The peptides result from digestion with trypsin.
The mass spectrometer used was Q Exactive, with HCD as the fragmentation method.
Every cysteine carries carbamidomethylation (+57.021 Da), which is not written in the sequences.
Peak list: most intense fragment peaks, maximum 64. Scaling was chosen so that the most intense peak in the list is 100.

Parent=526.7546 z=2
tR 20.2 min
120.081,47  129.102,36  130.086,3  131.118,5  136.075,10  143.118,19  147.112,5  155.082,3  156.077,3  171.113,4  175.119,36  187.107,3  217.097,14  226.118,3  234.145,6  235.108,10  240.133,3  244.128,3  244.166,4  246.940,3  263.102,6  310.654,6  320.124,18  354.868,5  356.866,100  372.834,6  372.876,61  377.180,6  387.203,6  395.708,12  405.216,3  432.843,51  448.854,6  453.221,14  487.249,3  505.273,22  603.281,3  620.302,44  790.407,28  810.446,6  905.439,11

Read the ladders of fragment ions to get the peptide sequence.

For precursor m/z 526.7546 and charge 2+: neutral mass 1051.495 Da.

y series from the C-terminal end, starting value H2O + H+ (19.018):
y1 175.119: +156.101 = R
y3 377.180: +202.061 = a gap that may be A + M, or D + S (this step gives no order)
y4 505.273: +128.093 = K
y5 620.302: +115.029 = D
y7 790.407: +170.105 = a gap that may be A + V, or G + L/I (this step gives no order)
y8 905.439: +115.032 = D
Delta (MH+ - last y): 147.06 = F

b ions read from the N-terminal end; the starting point is a proton (1.007):
b2 263.102: +262.095 = a gap that may be D + F, or M + M (this step gives no order)
b3 320.124: +57.022 = G

b 320.124 plus y 620.302 differs from the neutral mass plus two protons by 113.08 = L/I

Result: FDGLDK[202.061]R, incomplete where a mass is shown. Mass does not tell L from I, so L stands for either.

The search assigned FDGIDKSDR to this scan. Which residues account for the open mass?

SD accounts for the 202.061 gap (calc. 202.059).
Total: 1051.493 Da calculated, 1051.495 Da from the precursor.

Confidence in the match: very high, 99%
What each peak is: imm F = 120.081, y5+ = 620.302, y1+ = 175.119, y7+ = 790.407, y4+ = 505.273, internal GI-CO = 143.118, b3+ = 320.124, y8++ = 453.221, y7++ = 395.708, y8+ = 905.439, a2+ = 235.108, b2+ = 263.102, y5++ = 310.654, y3+ = 377.180, internal GI = 171.113, y5-NH3+ = 603.281, internal DK = 244.128